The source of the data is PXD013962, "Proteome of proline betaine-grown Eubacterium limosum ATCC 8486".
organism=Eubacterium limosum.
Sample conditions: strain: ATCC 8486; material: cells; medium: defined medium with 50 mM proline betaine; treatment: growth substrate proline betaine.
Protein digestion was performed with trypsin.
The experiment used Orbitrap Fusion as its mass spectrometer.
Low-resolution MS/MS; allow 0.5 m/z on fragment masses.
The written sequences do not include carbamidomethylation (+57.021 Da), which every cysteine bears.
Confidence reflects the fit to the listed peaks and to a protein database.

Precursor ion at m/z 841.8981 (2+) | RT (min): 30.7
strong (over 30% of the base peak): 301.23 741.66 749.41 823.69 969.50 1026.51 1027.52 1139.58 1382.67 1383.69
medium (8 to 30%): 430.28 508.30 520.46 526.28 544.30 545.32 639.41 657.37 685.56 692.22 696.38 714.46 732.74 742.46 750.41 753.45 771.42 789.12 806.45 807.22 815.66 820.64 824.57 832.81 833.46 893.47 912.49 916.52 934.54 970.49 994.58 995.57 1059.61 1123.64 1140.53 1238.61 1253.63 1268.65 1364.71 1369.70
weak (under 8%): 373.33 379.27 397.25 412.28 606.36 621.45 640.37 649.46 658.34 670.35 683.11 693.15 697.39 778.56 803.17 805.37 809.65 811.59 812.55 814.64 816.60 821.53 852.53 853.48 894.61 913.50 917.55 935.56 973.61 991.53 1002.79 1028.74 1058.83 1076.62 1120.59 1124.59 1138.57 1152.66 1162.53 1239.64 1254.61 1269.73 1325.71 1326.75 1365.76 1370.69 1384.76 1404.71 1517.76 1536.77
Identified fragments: 301.23 y3, 397.25 b4-H2O, 412.28 y4-H2O, 430.28 y4, 526.28 b5-H2O, 544.30 b5, 545.32 y5, 639.41 b6-H2O, 657.37 b6, 658.34 b6 13C, 685.56 y13²⁺, 696.38 b7-H2O, 714.46 b7, 749.41 y7, 750.41 y7 13C, 753.45 b8-H2O, 771.42 b8, 832.81 precursor-H2O²⁺, 912.49 y8, 913.50 y8 13C, 916.52 b9-H2O, 917.55 b9-H2O 13C, 934.54 b9, 935.56 b9 13C, 969.50 y9, 970.49 y9 13C, 973.61 b10-H2O, 991.53 b10, 1026.51 y10, 1027.52 y10 13C, 1120.59 b11-H2O, 1138.57 b11, 1139.58 y11, 1140.53 y11 13C, 1253.63 b12, 1254.61 b12 13C, 1268.65 y12, 1269.73 y12 13C, 1364.71 b13-H2O, 1365.76 b13-H2O 13C, 1369.70 y13, 1370.69 y13 13C, 1382.67 b13, 1383.69 b13 13C
Sequences that fit:
1. EALTELGGYGFDEPGK	0.99
Monoisotopic mass: 1681.7835 Da
Precursor error: -1.1 ppm
Precursor neutral mass: 1681.782 Da
Order not shown by the fragments: E1-L3, P14-K16